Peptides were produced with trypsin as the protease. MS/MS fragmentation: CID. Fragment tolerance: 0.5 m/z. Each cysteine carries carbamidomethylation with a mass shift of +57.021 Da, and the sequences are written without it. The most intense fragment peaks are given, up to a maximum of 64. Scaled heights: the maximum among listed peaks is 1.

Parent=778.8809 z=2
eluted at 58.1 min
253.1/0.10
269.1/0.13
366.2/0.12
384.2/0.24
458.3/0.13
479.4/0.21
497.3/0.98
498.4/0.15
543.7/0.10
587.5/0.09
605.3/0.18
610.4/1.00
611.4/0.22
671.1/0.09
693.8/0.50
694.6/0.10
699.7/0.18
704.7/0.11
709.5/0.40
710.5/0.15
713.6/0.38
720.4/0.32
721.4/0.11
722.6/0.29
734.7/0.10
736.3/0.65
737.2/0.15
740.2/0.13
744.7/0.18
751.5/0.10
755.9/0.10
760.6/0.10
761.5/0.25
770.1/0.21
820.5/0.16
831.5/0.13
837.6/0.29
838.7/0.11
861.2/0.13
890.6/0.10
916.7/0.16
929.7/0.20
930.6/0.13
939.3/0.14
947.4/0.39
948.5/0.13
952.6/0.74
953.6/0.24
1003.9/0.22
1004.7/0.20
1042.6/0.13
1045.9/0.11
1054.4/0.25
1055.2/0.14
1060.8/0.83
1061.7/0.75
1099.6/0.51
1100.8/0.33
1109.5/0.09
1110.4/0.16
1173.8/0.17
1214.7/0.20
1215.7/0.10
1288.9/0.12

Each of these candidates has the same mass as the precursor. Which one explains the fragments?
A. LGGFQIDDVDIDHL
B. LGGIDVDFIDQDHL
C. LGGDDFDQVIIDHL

It's C: LGGDDFDQVIIDHL. For the b and y ions, the match counts are 10 for A, 10 for B and 19 for C.

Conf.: secure
Explained peaks:
269.1  y2
366.2  y3-H2O
384.2  y3
458.3  b5
479.4  y4-H2O
497.3  y4
498.4  y4 M+1
605.3  b6
610.4  y5
611.4  y5 M+1
693.8  y12 2+
709.5  y6
710.5  y6 M+1
713.6  b13 2+ or y13-H2O 2+
720.4  b7
721.4  b7 M+1
722.6  y13 2+
770.1  precursor-H2O 2+
831.5  b8-NH3
837.6  y7
838.7  y7 M+1
947.4  b9
948.5  b9 M+1
952.6  y8
953.6  y8 M+1
1042.6  b10-H2O
1099.6  y9
1100.8  y9 M+1
1173.8  b11
1214.7  y10
1215.7  y10 M+1
1288.9  b12